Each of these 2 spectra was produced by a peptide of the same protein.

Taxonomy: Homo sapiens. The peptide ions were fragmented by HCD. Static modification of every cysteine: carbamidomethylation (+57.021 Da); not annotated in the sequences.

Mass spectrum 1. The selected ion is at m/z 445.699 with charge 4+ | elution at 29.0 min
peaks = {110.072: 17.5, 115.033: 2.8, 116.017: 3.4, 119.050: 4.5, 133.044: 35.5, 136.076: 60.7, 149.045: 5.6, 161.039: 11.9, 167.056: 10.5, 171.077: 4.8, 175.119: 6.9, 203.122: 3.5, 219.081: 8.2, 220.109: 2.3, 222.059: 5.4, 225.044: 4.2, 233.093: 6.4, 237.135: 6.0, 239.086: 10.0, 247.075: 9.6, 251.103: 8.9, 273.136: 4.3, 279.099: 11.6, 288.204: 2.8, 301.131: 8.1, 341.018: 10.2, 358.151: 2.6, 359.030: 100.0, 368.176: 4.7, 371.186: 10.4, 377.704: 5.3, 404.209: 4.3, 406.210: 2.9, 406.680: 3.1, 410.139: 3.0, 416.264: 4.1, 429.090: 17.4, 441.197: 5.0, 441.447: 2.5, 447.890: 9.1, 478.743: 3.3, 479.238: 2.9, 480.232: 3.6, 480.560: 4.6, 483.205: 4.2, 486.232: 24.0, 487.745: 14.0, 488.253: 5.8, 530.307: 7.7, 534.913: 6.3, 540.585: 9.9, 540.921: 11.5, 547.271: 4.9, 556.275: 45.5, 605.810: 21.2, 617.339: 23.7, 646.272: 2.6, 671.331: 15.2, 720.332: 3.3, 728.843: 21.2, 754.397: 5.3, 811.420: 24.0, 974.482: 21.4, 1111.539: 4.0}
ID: CYDMVHYGHSNQLR (0.99)
Explained peaks:
immonium Y	136.076
y9++	556.275
a1	133.044
y7	811.420
y12+++	486.232
y5	617.339
y8	974.482
y12++	728.843
y10++	605.810
immonium H	110.072
y11++	671.331
y8++	487.745
internal-YD	279.099
y13+++ 13C	540.921
y9+++	371.186
y13+++	540.585
internal-DM	247.075
y11+++	447.890
internal-YD-CO	251.103
internal-DM-CO	219.081
internal-HY	301.131
y4	530.307
y1	175.119
internal-VH	237.135
y6	754.397
y6++	377.704
p-H2O++++	441.197
y9-H2O++	547.271
internal-MVH	368.176
internal-HY-CO	273.136
y10+++	404.209
internal-DMVH	483.205
y3	416.264
y9	1111.539
y8-H2O++	478.743
y12-NH3++	720.332
internal-YDM	410.139
y7++	406.210
y2	288.204
internal-HYG	358.151
p-NH3++++	441.447

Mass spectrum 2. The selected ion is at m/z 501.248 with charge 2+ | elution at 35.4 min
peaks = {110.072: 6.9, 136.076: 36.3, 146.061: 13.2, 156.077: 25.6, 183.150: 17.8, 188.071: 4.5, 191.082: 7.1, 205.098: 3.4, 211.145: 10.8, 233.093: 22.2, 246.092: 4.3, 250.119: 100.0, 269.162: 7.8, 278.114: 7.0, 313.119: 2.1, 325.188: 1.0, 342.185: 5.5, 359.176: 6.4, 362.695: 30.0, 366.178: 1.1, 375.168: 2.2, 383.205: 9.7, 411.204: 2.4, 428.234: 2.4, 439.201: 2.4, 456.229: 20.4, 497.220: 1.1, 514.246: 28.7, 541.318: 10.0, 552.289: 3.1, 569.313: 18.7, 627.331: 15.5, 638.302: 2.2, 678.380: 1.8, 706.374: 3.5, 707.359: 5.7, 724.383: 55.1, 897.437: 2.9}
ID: NYPIMNLH (0.99)
Explained peaks:
a2	250.119
y6	724.383
immonium Y	136.076
y6++	362.695
y4	514.246
y1	156.077
internal-PIMN	456.229
internal-PIMNL	569.313
internal-PI-CO	183.150
y5	627.331
internal-PI	211.145
y3	383.205
y2	269.162
b2	278.114
immonium H	110.072
internal-IMN	359.176
y6-NH3	707.359
internal-PIM	342.185
internal-MN	246.092
b3	375.168
y3-NH3	366.178
y4-NH3	497.220

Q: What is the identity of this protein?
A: Ethanolamine-phosphate cytidylyltransferase (PCYT2, Q99447).

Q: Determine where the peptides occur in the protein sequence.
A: CYDMVHYGHSNQLR (30-43), NYPIMNLH (262-269).

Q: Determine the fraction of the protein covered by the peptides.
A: In residues: 22 of 389, or 6%.